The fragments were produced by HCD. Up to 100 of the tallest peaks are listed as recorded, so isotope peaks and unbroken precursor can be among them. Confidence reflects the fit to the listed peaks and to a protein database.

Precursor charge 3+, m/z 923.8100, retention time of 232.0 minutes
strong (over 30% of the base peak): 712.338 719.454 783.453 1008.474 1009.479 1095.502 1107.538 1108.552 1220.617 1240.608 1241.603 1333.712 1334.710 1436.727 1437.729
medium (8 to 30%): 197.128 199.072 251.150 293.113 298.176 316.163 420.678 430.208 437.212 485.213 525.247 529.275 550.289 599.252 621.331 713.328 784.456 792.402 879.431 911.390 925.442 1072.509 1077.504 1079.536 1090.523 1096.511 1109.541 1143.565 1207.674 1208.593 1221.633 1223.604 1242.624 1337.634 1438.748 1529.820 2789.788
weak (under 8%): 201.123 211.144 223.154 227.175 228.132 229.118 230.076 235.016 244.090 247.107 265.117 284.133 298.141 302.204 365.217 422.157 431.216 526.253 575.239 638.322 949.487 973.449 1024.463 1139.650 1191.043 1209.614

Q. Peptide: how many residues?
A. The peptide is 28 residues long.

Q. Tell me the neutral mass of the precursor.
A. Subtract 1.00728 from the m/z and multiply the result by 3: 2768.408 Da.

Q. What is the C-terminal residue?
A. G, glycine.

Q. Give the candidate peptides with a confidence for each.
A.
* HIADLAGNSEVILPVPAFNVINGGSHAG [probable, 90%]

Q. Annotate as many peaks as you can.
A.
* 1107.54 = b11
* 1240.61 = y13
* 1220.62 = b12
* 1008.47 = b10
* 1436.73 = y15
* 1437.73 = y15+i
* 1241.60 = y13+i
* 1009.48 = b10+i
* 1333.71 = b13
* 1334.71 = b13+i
* 712.34 = y8
* 599.25 = y7
* 792.40 = b8
* 621.33 = b6
* 1143.57 = y12
* 197.13 = int(PV)
* 529.28 = int(PAFNV)
* 251.15 = b2
* 925.44 = y10
* 316.16 = int(PAF)
* 879.43 = b9
* 430.21 = int(PAFN)
* 485.21 = y6
* 1223.60 = y13-17
* 437.21 = b4
* 1072.51 = y11
* 1529.82 = b15
* 550.29 = b5
* 1090.52 = b11-17
* 211.14 = int(LP)
* 229.12 = int(DL)
* 201.12 = int(DL-28)
* 227.18 = int(IL)
* 365.22 = int(PVPA)
* 223.15 = a2
* 284.13 = y3
* 228.13 = int(IN)

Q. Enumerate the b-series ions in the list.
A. b2, b4, b5, b6, b8, b9, b10, b11, b12, b13 and b15.

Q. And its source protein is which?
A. Alpha-enolase (ENO1, P06733), residues 133 to 160.

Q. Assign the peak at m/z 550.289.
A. m/z 550.289 represents b5, namely the first 5 residues (HIADL), charge 1+.